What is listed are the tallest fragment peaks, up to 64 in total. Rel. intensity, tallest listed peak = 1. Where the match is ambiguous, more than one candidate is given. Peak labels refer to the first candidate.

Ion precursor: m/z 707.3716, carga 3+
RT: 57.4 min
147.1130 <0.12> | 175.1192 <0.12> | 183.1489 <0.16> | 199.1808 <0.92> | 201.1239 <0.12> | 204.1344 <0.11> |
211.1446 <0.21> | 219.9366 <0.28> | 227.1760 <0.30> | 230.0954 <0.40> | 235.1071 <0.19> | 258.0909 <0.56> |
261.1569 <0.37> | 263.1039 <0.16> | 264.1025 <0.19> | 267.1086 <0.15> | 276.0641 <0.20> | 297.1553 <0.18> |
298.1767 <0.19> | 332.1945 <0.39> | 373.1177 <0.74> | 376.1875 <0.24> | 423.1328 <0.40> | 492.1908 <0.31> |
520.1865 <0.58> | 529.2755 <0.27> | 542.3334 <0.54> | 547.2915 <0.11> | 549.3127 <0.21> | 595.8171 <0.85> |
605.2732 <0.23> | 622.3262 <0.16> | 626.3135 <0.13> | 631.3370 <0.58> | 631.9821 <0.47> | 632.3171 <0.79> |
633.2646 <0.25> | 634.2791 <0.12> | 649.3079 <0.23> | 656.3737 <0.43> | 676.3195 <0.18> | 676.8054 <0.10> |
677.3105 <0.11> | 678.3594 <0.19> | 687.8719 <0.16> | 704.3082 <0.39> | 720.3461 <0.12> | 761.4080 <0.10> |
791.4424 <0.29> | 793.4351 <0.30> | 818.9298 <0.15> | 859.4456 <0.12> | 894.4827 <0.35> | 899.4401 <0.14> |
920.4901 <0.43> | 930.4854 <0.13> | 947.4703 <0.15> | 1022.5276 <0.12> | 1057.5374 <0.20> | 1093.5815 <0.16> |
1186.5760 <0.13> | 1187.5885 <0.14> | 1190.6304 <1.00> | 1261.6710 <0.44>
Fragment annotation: [(147.1130, "y1"), (204.1344, "y2"), (261.1569, "y3"), (332.1945, "y4"), (542.3334, "y6"), (656.3737, "y7"), (793.4351, "y8"), (894.4827, "y9"), (1022.5276, "y10"), (1093.5815, "y11"), (547.2915, "y11++"), (1190.6304, "y12"), (595.8171, "y12++"), (1261.6710, "y13"), (631.3370, "y13++"), (687.8719, "y14++"), (761.4080, "y15++"), (818.9298, "y16++"), (947.4703, "y18++"), (631.9821, "y18+++"), (227.1760, "b2"), (859.4456, "b7"), (930.4854, "b8"), (622.3262, "y13-H2O++"), (199.1808, "a2"), (183.1489, "int(IP-CO)"), (211.1446, "int(IP)"), (230.0954, "int(PC[Carbamidomethyl]-CO)"), (235.1071, "int(DF-CO)"), (258.0909, "int(PC[Carbamidomethyl])"), (263.1039, "int(DF)"), (276.0641, "int(C[Carbamidomethyl]D)"), (297.1553, "int(PAQ)"), (373.1177, "int(PC[Carbamidomethyl]D)"), (376.1875, "int(DFI)"), (423.1328, "int(C[Carbamidomethyl]DF)"), (520.1865, "int(PC[Carbamidomethyl]DF)"), (649.3079, "int(PAQTHN)"), (704.3082, "int(PC[Carbamidomethyl]DFIA)"), (632.3171, "y18+++ isotope")]
ID: LIPC[Carbamidomethyl]DFIAPAQTHNPIAGGK
Assignment confidence: 99%
Could also be: none in contention
Formula: C95H150N26O27S
Calculated mass: 2119.0884 Da
Share of listed intensity explained: 75%
Protein: Glucose-6-phosphate isomerase (Pgi, P52029)
Measured neutral mass: 2119.093 Da

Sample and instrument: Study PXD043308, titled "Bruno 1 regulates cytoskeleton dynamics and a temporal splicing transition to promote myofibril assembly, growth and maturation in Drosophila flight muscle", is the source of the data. Derived from Drosophila melanogaster. Sample details: material: flight muscle. Enzymatic digestion was performed using trypsin. Fragmentation by HCD; spectra measured on Q Exactive HF.